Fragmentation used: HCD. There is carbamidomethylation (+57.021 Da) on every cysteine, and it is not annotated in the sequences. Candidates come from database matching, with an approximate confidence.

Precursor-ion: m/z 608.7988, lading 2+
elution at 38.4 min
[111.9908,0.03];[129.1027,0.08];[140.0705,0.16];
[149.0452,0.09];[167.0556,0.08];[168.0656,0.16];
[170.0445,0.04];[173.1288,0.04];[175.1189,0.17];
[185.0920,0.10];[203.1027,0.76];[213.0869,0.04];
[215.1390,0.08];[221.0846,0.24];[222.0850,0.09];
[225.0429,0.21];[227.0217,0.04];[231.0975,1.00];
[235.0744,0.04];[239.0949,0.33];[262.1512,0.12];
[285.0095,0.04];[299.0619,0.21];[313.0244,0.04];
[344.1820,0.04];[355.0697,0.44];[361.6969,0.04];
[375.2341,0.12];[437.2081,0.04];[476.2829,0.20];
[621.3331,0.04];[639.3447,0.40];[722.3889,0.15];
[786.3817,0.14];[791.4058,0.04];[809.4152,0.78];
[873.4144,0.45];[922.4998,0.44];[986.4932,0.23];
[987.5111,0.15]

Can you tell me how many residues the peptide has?
10 residues in total.

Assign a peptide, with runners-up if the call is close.
TEISM[Oxidation]YTLSR (prob. 99%)

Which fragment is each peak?
231.0975 (b2); 809.4152 (y7-CH4SO); 203.1027 (a2); 873.4144 (y7); 922.4998 (y8-CH4SO); 639.3447 (y5); 986.4932 (y8); 476.2829 (y4); 175.1189 (y1); 786.3817 (y6); 375.2341 (y3); 262.1512 (y2); 215.1390 (TL internal); 621.3331 (y5-H2O); 437.2081 (y7(2+)); 213.0869 (b2-H2O); 235.0744 (SM[Oxidation] internal); 344.1820 (b3)

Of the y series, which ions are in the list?
y1, y2, y3, y4, y5, y6, y7 and y8.

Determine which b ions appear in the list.
b2 and b3.